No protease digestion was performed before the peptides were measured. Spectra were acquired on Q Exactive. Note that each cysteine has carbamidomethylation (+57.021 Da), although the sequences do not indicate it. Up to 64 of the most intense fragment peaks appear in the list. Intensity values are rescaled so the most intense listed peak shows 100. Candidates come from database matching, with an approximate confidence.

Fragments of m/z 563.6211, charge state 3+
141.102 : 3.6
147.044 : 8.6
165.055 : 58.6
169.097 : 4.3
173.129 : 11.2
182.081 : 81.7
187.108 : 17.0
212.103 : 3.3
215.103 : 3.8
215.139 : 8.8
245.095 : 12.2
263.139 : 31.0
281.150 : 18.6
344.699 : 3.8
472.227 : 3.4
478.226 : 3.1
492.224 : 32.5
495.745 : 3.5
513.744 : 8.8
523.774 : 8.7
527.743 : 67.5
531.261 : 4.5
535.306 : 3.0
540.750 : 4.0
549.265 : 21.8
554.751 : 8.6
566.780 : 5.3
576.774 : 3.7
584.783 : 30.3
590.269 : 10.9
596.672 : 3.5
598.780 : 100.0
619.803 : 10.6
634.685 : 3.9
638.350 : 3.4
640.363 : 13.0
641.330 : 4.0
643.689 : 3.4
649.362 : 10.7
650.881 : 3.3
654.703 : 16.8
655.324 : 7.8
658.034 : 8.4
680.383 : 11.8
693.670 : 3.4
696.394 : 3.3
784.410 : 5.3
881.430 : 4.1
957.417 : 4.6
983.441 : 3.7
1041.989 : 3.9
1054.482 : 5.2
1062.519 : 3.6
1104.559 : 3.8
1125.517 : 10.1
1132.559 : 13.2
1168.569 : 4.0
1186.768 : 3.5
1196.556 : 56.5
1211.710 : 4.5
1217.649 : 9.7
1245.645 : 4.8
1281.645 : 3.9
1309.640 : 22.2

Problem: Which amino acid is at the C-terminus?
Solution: It is tyrosine (Y).

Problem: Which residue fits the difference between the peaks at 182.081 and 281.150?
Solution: A difference of 99.069 is observed; it matches valine (V), residue mass 99.068.

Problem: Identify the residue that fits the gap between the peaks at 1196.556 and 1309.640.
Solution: For a gap of 113.084, the match is leucine or isoleucine (L/I), with residue mass 113.084.

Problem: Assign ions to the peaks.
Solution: 182.081 is y1 +Y, 281.150 is y2 +V, 169.097 is b2 +AP, 1054.482 is b9, 527.743 is b9(2+), 1125.517 is b10 +A, 1196.556 is b11 +A, 598.780 is b11(2+), 1309.640 is b12 +I, 655.324 is b12(2+), 263.139 is y2-H2O, 554.751 is b10-NH3(2+), 1132.559 is b11-CH4SO, 590.269 is b11-NH3(2+), 1245.645 is b12-CH4SO, 141.102 is a2, 1281.645 is a12, 245.095 is internal PM[Oxidation]

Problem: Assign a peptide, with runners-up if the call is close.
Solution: APM[Oxidation]YYRGAQAAIVVY
Posterior probability: 0.95
Runners-up: APM[Oxidation]YYRGQAAAIVVY, 0.05

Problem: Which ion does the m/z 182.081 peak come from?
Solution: At m/z 182.081 the ion is y1, which denotes the last residue (Y), charge 1+.

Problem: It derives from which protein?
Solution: Ras-related protein Rab-5A (Rab5a, Q9CQD1, Mus musculus), residues 86 to 100 (not unique: other genes encoding it, 2).

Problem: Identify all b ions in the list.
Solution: b2, b9, b10, b11 and b12.